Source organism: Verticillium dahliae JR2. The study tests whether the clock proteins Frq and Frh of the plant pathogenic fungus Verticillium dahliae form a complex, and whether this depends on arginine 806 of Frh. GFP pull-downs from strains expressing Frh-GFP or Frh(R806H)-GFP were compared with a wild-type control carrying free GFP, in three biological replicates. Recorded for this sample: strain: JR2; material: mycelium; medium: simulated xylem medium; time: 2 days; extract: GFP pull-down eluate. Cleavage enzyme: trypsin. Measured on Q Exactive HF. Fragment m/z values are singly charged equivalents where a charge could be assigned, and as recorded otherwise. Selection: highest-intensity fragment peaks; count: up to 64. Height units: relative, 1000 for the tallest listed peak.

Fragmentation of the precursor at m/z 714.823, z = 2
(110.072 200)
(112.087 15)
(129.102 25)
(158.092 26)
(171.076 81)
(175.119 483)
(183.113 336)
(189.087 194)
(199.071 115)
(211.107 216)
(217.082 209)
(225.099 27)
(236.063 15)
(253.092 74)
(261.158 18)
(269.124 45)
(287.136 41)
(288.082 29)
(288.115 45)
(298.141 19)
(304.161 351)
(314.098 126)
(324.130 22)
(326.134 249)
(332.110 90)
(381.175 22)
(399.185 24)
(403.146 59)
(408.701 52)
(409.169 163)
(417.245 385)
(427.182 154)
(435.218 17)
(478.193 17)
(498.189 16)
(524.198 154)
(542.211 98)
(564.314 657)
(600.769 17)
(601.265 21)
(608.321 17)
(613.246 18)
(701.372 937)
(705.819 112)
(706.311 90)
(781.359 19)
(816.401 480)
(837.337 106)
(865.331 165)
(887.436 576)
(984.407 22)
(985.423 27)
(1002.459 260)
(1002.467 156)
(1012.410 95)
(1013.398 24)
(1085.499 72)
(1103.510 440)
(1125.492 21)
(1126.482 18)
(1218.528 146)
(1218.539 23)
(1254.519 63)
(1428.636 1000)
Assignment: (-17.03)-QVDTDADHFIER
Reliability: secure, 99%
Competing matches: none in contention
Mods: cyclisation to pyroglutamate on the N-terminus; Molecular formula: C61H89N17O23; Matched intensity: 91%; Backbone bonds with an ion: 10 of 11; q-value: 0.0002; Protein: Peptidase M20 dimerisation domain-containing protein (BJF96_g7025, A0A2J8DQE1); Position in protein: 11-22; Protein's organism: Verticillium dahliae
Peak annotations: 110.072: immonium H, 112.087: immonium R-NH3, 158.092: y1-NH3, 175.119: y1, 183.113: a2, 189.087: int(DT-CO), 199.071: int(DT-H2O), 211.107: b2, 217.082: int(DT), 225.099: int(DH-CO), 253.092: int(DH), 261.158: int(FI), 287.136: y2-NH3, 298.141: a3, 304.161: y2, 314.098: int(DTD-H2O), 324.130: int(ADH), 326.134: b3, 332.110: int(DTD), 399.185: a4, 403.146: int(DTDA), 408.701: y6++, 409.169: b4-H2O, 417.245: y3, 427.182: b4, 435.218: y7-H2O++, 498.189: b9-NH3++, 524.198: b5-H2O, 542.211: b5, 564.314: y4, 600.769: y10-H2O++, 601.265: y10-NH3++, 613.246: b6, 701.372: y5, 705.819: p-H2O++, 706.311: p-NH3++, 816.401: y6, 837.337: a8, 865.331: b8, 887.436: y7, 1002.467: y8, 1085.499: y9-H2O, 1103.510: y9, 1125.492: b10, 1218.539: y10, 1254.519: b11, 1428.636: p